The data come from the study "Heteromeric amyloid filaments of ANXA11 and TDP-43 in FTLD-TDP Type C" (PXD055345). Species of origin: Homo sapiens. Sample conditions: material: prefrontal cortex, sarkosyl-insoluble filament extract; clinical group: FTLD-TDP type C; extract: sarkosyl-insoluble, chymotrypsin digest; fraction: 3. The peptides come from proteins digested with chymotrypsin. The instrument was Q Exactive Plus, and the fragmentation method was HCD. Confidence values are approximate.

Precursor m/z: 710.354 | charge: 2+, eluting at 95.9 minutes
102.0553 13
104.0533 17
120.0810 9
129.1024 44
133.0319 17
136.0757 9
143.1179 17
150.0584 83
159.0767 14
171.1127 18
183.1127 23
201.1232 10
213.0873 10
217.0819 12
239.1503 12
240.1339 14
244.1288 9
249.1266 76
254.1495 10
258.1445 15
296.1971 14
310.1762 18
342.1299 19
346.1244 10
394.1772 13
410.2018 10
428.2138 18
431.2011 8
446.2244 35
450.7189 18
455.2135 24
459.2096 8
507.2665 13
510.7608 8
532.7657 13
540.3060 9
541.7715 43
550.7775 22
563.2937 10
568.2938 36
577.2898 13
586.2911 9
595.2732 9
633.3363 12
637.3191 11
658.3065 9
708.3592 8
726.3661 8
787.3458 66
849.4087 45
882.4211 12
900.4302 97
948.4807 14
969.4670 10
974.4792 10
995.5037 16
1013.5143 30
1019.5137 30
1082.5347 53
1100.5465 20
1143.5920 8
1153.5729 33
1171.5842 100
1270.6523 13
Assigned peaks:
* 150.0584 = y1+ +M
* 249.1266 = y2+ +V
* 974.4792 = y9+
* 244.1288 = b2+ +KD
* 446.2244 = b4+ +TT
* 658.3065 = b6+ +PD
* 787.3458 = b7+ +E
* 394.1772 = b7++
* 900.4302 = b8+ +L
* 450.7189 = b8++
* 1013.5143 = b9+ +L
* 1100.5465 = b10+ +S
* 550.7775 = b10++
* 1171.5842 = b11+ +A
* 586.2911 = b11++
* 1270.6523 = b12+ +V
* 428.2138 = b4-H2O+
* 882.4211 = b8-H2O+
* 995.5037 = b9-H2O+
* 1082.5347 = b10-H2O+
* 541.7715 = b10-H2O++
* 1153.5729 = b11-H2O+
* 577.2898 = b11-H2O++
* 1143.5920 = a11+
* 143.1179 = internal-AV-CO
* 159.0767 = internal-SA
* 171.1127 = internal-AV
* 183.1127 = internal-LS-H2O
* 201.1232 = internal-LS
* 213.0873 = internal-PD
* 217.0819 = internal-DT
* 240.1339 = internal-SAV-H2O
* 258.1445 = internal-SAV
* 342.1299 = internal-PDE
* 455.2135 = internal-PDEL
* 568.2938 = internal-PDELL
* 102.0553 = imm E
* 104.0533 = imm M
Matches: {"KDTTPDELLSAVM": 0.99}
Molecular formula: C60H102N14O23S; Calculated monoisotopic mass: 1418.6963 Da; Matched intensity: 74%; Backbone bonds with an ion: 9 of 12; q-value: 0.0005; Protein: 3-ketoacyl-CoA thiolase, peroxisomal (ACAA1, P09110); Position in protein: 57-69; Organism: Homo sapiens; Observed mass: 1418.693 Da; Order not fixed by the main ion series: K1-D2, P5-D6